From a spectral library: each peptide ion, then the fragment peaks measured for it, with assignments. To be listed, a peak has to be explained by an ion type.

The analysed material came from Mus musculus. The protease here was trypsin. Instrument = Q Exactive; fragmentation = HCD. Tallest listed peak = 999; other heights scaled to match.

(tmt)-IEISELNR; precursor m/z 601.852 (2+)
102.056 80 immonium E
112.088 98 immonium R-NH3
157.109 38 y1-H2O
158.093 183 y1-NH3
175.119 672 y1
199.071 63 int(SE-H2O)
215.139 36 int(EI-CO)
217.082 76 int(SE)
225.124 40 int(EI-H2O)
228.135 33 int(LN)
230.171 999 intact tag
243.134 39 int(EI)
272.136 183 y2-NH3
289.162 40 y2
312.155 56 int(EIS-H2O)
315.260 269 a1
330.166 48 int(EIS)
343.255 287 b1
385.220 85 y3-NH3
402.247 269 y3
444.302 72 a2
472.298 545 b2
557.386 69 a3
585.382 236 b3
592.846 52 precursor-H2O(2+)
593.339 93 precursor-NH3(2+)
618.322 88 y5
654.403 115 b4-H2O
672.414 249 b4
731.404 188 y6
773.464 83 a5
783.445 81 b5-H2O
801.456 367 b5
842.438 35 y7-H2O
860.447 150 y7
914.545 80 b6
Probability correct: 0.99

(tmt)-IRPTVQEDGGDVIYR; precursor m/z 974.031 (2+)
112.088 55 immonium R-NH3
136.076 218 immonium Y
158.092 125 y1-NH3
175.119 534 y1
230.170 437 intact tag
315.260 121 a1
321.156 225 y2-NH3
338.182 57 y2
343.255 188 b1
434.241 39 y3-NH3
451.267 36 y3
482.330 175 b2-NH3
499.357 130 b2
550.335 999 y4
584.831 134 b8(2+)
699.365 578 b11(2+)
748.895 112 b12(2+)
779.405 770 y7
779.497 46 b5-NH3
796.525 47 b5
805.441 42 b13(2+)
894.427 43 y8
907.565 38 b6-NH3
965.017 55 precursor-H2O(2+)
965.520 246 precursor-NH3(2+)
966.017 380 precursor-NH3(2+)+i
1053.625 56 b7
1151.619 40 b8-NH3
1168.655 392 b8
1397.725 317 b11
1448.691 175 y13
Probability correct: 0.99